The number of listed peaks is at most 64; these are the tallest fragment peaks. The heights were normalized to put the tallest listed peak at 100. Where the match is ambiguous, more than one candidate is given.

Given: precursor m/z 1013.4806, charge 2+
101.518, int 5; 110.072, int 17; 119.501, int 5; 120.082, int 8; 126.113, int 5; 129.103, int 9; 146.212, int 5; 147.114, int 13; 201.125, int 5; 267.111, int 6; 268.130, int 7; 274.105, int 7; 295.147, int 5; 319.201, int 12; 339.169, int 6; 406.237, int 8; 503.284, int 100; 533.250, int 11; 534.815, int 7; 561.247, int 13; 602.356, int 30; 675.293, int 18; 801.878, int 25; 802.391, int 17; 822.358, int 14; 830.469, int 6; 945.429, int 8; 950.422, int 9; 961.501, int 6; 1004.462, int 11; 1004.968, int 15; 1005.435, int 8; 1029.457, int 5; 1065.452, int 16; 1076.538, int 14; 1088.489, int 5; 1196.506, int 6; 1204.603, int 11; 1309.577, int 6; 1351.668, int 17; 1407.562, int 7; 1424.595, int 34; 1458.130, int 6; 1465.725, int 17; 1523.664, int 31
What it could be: {"FFEHNFQDMLDVPSTAK": 0.99}
Explained intensity: 82% | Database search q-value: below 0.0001 | Source protein: NADH:ubiquinone oxidoreductase (C3Y92_00840, A0A4V0YQC9) | Residues: 318-334 | Order taken from the database: T15-A16
Fragment matches:
- y1, 147.114
- y3, 319.201
- y4, 406.237
- y5, 503.284
- y6, 602.356
- y8, 830.469
- y9, 961.501
- y10, 1076.538
- y11, 1204.603
- y12, 1351.668
- y13, 1465.725
- y14++, 801.878
- b2, 295.147
- b4, 561.247
- b5, 675.293
- b6, 822.358
- b7, 950.422
- b8, 1065.452
- b9, 1196.506
- b10, 1309.577
- b11, 1424.595
- b12, 1523.664
- y1-H2O, 129.103
- y2-NH3, 201.125
- b11-NH3, 1407.562
- parent-H2O++, 1004.462
- parent-NH3++, 1004.968
- int. EH, 267.111
- imm H, 110.072
- imm F, 120.082

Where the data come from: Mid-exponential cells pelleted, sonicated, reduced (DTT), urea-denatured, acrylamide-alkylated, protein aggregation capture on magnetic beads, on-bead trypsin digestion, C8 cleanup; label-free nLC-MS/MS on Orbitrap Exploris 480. Sample details: material: cells; genotype: wild type; treatment: electron donor: methanol; dose: 20 mM; medium: sulfate basal medium with cobalt and vitamin B12; time: mid-exponential phase. Digestion: trypsin. Peptides were fragmented with HCD and the spectra were recorded on Orbitrap Exploris 480.